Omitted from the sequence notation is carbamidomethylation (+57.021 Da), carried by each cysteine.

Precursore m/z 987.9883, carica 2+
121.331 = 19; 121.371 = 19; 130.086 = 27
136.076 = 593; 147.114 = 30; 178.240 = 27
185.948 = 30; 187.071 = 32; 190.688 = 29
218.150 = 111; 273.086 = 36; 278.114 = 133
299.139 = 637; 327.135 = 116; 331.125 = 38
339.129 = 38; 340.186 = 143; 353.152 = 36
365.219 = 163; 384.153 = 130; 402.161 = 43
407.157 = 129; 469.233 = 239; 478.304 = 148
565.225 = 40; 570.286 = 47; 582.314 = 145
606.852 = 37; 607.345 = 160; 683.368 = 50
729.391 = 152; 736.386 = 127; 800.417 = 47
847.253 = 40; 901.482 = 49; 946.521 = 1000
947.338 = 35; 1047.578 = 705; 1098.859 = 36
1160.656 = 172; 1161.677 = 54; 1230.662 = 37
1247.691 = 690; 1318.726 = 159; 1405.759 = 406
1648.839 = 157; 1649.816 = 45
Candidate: YYGGESASITPLEELFAK
Conf.: 99%
Modified residues: none
Formula: C91H135N19O30
Theoretical neutral mass: 1973.9622 Da
Precursor mass error: -0.1 ppm
Intensity explained: 88%
Residues the ladder does not order: G4-E5, P11-L12
Fragment ions: 147.114 is y1 | 218.150 is y2 | 365.219 is y3 | 478.304 is y4 | 607.345 is y5 | 736.386 is y6 | 946.521 is y8 | 1047.578 is y9 | 1160.656 is y10 | 1247.691 is y11 | 1318.726 is y12 | 1405.759 is y13 | 1648.839 is y16 | 327.135 is b2 | 384.153 is b3 | 130.086 is y1-NH3 | 1230.662 is y11-NH3 | 299.139 is a2 | 187.071 is int. GE | 278.114 is int. YGG | 331.125 is int. GGES | 340.186 is int. PLE | 407.157 is int. YGGE | 469.233 is int. PLEE | 582.314 is int. PLEEL | 136.076 is immonium Y

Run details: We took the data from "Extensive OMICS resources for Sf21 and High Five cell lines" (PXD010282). Organisms in this study: Spodoptera frugiperda and Trichoplusia ni. Recorded for this sample: strain: High Five; material: cells; extract: tryptic peptides, high pH reversed-phase prefractionated; method: MaxQuant Andromeda peak list, HCD FTMS. Proteins were cut into peptides with trypsin. Multiply charged fragments may be listed at their singly charged m/z, since the data were charge-deconvoluted.